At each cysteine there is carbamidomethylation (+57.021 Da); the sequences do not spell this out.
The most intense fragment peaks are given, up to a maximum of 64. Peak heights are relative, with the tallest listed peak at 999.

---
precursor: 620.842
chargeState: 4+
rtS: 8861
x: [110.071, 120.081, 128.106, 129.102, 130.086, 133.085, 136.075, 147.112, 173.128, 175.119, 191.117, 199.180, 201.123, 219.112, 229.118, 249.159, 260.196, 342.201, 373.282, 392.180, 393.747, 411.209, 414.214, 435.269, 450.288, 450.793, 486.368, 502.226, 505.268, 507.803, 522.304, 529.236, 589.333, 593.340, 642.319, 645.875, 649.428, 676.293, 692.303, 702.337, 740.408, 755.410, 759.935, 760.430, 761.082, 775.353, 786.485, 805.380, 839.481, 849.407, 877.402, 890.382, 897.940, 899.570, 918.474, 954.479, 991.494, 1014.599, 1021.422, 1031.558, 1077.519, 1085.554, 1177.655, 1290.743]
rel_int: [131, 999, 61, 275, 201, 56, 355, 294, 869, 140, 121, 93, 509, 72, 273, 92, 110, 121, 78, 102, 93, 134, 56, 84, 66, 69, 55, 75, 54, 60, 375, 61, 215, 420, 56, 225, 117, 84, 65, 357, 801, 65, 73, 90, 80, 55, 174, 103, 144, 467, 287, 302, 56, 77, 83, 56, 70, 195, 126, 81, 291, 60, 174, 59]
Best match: TVTREDFLDILYDIHYILIK
P(correct): 99%
PTMs: none | Elemental formula: C117H182N26O33 | Monoisotopic mass: 2479.3363 Da | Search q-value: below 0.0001 | Protein match: Laminin subunit alpha-2 (LAMA2, P24043) | Location: 1323-1342 | Protein's organism: Homo sapiens | Observed mass: 2479.339 Da
Labelled peaks: 120.081 Imm-F, 173.128 a2, 201.123 b2, 849.407 b7, 702.337 b6, 136.075 Imm-Y, 147.112 y1, 1077.519 b9, 129.102 y1-H2O, 229.118 int(LD), 645.875 y10^2, 589.333 y9^2, 130.086 y1-NH3, 1014.599 y8, 1177.655 y9, 786.485 y6, 110.071 Imm-H, 342.201 int(LDI), 649.428 y5, 260.196 y2, 392.180 int(LYD), 393.747 y6^2, 760.430 y12^2 13C, 373.282 y3, 899.570 y7, 502.226 int(TRED), 759.935 y12^2, 450.793 y7^2 13C, 450.288 y7^2, 529.236 int(YDIH), 507.803 y8^2, 1290.743 y10, 414.214 int(IHY), 486.368 y4, 505.268 int(DILY)
Probable co-eluting peptide: FGVEQDVDMVFASFIR (3+), giving 175.119 y1, 435.269 y3, 522.304 y4, 593.340 y5, 676.293 b6, 740.408 y6, 839.481 y7, 890.382 b8, 1021.422 b9

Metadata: The sample was taken from Homo sapiens. Experimental condition: strain: LN308 glioblastoma cell line; material: conditioned medium (secretome); medium: serum-free DMEM; extract: ethanol-precipitated proteins, tryptic digest. Digested with trypsin. Run on Q Exactive, fragmented with HCD.